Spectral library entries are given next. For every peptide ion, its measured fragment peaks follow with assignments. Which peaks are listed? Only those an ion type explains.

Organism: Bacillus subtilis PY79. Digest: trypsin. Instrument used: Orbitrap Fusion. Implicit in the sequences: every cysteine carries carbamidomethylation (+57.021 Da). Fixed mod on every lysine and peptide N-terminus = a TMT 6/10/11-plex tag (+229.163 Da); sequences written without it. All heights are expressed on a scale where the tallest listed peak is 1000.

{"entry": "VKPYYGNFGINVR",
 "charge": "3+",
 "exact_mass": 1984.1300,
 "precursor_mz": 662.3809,
 "mzs": [120.0809, 136.0760, 175.1193, 230.1708, 301.2447, 329.2397, 343.7530, 558.3381, 658.5065, 876.4722, 918.6210, 946.6157, 1039.5382, 1166.7030, 1252.7485, 1280.7449, 1299.6539, 1399.8231, 1427.8151, 1484.8361, 1656.9143],
 "intensities": [114, 100, 198, 1000, 143, 127, 118, 70, 164, 143, 222, 128, 122, 108, 81, 357, 367, 82, 107, 247, 192],
 "ion": ["F immonium", "Y immonium", "y(1)", "whole tag", "a(1)", "b(1)", "b(2)(2+)", "y(5)", "a(2)", "y(8)", "a(4)", "b(4)", "y(9)", "b(6)", "a(7)", "b(7)", "y(11)", "a(8)", "b(8)", "b(9)", "y(12)"]}
Conf.: 99%

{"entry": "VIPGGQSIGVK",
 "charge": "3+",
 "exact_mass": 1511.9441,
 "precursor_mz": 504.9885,
 "mzs": [212.1032, 230.1705, 301.2442, 329.2392, 340.1621, 376.2765, 414.3287, 442.3237, 475.3453, 532.3671, 539.3777, 596.3987, 625.4250, 645.4514, 653.4203, 732.4840, 753.4842, 781.4790, 840.5165, 850.5009, 868.5114],
 "intensities": [25, 170, 49, 248, 57, 403, 57, 865, 177, 1000, 52, 336, 31, 120, 339, 103, 51, 151, 44, 357, 211],
 "ion": ["internal PGG", "whole tag", "a(1)", "b(1)", "internal PGGQ", "y(1)", "a(2)", "b(2)", "y(2)", "y(3)", "b(3)", "b(4)", "a(5)", "y(4)", "b(5)", "y(5)", "a(6)", "b(6)", "a(7)", "b(7)-H2O", "b(7)"]}
Conf.: 99%

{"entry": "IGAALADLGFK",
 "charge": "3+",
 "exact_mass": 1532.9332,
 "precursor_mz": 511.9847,
 "mzs": [120.0812, 157.1340, 185.1291, 187.0720, 201.1241, 229.1191, 230.1710, 300.1565, 315.2606, 343.2556, 376.2771, 400.2774, 443.3197, 471.3147, 514.3571, 523.3462, 542.3521, 562.3574, 580.3677, 627.4415, 655.4366, 693.4522, 698.4781, 726.4742, 808.4793, 841.5008, 879.5164, 954.5849, 993.5961, 1011.6064],
 "intensities": [91, 14, 20, 22, 77, 18, 157, 39, 41, 78, 403, 56, 47, 269, 87, 368, 963, 13, 905, 62, 542, 97, 11, 144, 77, 1000, 24, 14, 14, 36],
 "ion": ["F immonium", "internal AL-CO", "internal AL", "internal AD", "internal DL-CO", "internal DL", "whole tag", "internal LAD", "a(1)", "b(1)", "y(1)", "b(2)", "a(3)", "b(3)", "a(4)", "y(2)", "b(4)", "y(3)-H2O", "y(3)", "a(5)", "b(5)", "y(4)", "a(6)", "b(6)", "y(5)", "b(7)", "y(6)", "b(8)", "b(9)-H2O", "b(9)"]}
Conf.: 99%

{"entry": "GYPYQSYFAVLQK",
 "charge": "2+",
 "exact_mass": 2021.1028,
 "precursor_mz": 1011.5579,
 "mzs": [136.0759, 230.1708, 259.1977, 287.1927, 376.2774, 389.1839, 422.2621, 450.2572, 504.3372, 617.4225, 682.3806, 710.3770, 716.4912, 787.5286, 838.4363, 917.5744, 925.4684, 934.5975, 1088.5341, 1207.6068, 1235.6013, 1306.6416, 1405.7078],
 "intensities": [158, 1000, 116, 528, 497, 165, 665, 650, 236, 376, 114, 135, 129, 137, 196, 117, 198, 153, 235, 132, 201, 148, 127],
 "ion": ["Y immonium", "whole tag", "a(1)", "b(1)", "y(1)", "internal PYQ", "a(2)", "b(2)", "y(2)", "y(3)", "a(4)", "b(4)", "y(4)", "y(5)", "b(5)", "y(6)-NH3", "b(6)", "y(6)", "b(7)", "a(8)", "b(8)", "b(9)", "b(10)"]}
Conf.: 99%